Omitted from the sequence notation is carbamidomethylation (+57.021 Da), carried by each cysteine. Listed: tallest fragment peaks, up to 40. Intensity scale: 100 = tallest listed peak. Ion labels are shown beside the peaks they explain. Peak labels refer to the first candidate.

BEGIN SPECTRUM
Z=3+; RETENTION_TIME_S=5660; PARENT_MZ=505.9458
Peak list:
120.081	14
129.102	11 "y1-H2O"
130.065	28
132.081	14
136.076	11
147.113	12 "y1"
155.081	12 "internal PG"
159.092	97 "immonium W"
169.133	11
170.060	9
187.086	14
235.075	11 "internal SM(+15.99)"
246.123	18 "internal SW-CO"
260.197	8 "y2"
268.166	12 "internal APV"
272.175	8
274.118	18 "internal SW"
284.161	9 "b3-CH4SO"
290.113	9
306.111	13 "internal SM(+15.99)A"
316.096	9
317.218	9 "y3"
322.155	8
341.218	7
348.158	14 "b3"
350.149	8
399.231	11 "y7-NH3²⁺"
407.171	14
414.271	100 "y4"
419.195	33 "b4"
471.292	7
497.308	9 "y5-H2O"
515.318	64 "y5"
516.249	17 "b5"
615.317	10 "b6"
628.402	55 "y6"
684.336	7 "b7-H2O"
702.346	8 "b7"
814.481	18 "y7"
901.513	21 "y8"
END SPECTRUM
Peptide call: LSM(+15.99)APVSWITPGLK, probability 0.99
Modified residues: oxidation on M3; Chemical formula: C70H114N16O19S; From protein: Alpha-1B-glycoprotein (A1BG, P04217); Precursor neutral mass: 1514.816 Da; Residues whose order the peaks leave open: L1-M3

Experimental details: This one is from Homo sapiens. Experimental condition: extract: depleted plasma, basic reversed-phase peptide fraction; fraction: 7. The method of fragmentation was HCD.